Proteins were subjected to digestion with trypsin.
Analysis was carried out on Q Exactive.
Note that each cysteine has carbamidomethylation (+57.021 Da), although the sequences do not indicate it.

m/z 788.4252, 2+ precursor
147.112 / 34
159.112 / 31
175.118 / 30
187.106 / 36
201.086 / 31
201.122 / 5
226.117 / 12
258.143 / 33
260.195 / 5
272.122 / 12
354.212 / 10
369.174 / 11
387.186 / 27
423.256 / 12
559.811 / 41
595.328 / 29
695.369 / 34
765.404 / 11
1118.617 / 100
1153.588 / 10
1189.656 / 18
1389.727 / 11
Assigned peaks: [(147.112, "y1 +K"), (260.195, "y2 +I"), (423.256, "y3 +Y"), (765.404, "y6 +VQD"), (1118.617, "y9 +PQK"), (559.811, "y9++"), (1189.656, "y10 +A"), (595.328, "y10++"), (1389.727, "y12 +AE"), (695.369, "y12++"), (187.106, "b2 +SV"), (258.143, "b3 +A"), (387.186, "b4 +E"), (1153.588, "b11"), (369.174, "b4-H2O"), (159.112, "a2"), (201.086, "int(AE)"), (226.117, "int(PQ)"), (272.122, "int(AEA)"), (354.212, "int(PQK)")]
Peptide candidates:
1. SVAEAPQKVQDYIK (confidence 0.99)
Mods: none
Elemental formula: C70H114N18O23
Theoretical neutral mass: 1574.8304 Da
Explained intensity: 94%
Cleavages seen: 8 of 13
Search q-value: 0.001
Observed mass: 1574.836 Da